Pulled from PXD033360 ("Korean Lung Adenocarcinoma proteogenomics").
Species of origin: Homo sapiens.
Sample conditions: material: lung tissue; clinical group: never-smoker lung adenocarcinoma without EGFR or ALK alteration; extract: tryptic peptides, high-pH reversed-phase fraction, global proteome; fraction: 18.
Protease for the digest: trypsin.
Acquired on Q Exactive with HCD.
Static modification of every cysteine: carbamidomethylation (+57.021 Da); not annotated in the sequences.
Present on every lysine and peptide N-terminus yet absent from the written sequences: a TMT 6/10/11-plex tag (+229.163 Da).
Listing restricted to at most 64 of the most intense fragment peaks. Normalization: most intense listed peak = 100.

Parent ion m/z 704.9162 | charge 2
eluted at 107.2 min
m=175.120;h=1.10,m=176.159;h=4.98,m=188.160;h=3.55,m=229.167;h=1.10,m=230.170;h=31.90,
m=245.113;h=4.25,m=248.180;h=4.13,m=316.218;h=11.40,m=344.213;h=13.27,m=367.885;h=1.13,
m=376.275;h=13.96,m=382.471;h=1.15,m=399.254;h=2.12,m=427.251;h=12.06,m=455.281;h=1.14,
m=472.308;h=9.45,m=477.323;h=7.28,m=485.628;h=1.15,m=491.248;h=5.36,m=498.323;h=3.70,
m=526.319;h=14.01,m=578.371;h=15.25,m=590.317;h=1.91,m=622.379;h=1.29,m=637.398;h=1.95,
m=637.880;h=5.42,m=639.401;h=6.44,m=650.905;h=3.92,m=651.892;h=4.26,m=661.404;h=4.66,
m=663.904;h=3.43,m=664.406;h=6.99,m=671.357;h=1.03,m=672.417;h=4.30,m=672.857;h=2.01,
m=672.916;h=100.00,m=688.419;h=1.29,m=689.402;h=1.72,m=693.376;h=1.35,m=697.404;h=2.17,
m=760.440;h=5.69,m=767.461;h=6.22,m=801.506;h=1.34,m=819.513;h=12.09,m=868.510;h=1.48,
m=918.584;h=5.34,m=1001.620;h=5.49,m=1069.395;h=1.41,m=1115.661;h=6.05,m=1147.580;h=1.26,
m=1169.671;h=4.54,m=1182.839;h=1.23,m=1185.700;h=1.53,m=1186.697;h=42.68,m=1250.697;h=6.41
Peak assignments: tag ion 230.17; a1 316.22; b1 344.21; y1 376.28; b2-CH4SO 427.25; y2 477.32; b2 491.25; b3-CH4SO 526.32; y3 578.37; b3 590.32; b4-CH4SO 639.40; precursor-CH4SO++ 672.92; y4-H2O 688.42; y4-NH3 689.40; b5-CH4SO 767.46; y5-H2O 801.51; y5 819.51; b6-CH4SO 868.51; y6 918.58; y7-CH4SO 1001.62
Suggested sequence: NM(+15.99)VLQTTK - 99%
Chemical formula: C55[13C]8H111N13[15N]2O18S | Theoretical neutral mass: 1407.8161 Da | Intensity explained: 64% | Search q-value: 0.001 | Source protein: IgGFc-binding protein (FCGBP, Q9Y6R7) | Observed mass: 1407.818 Da | Order taken from the database: L4-Q5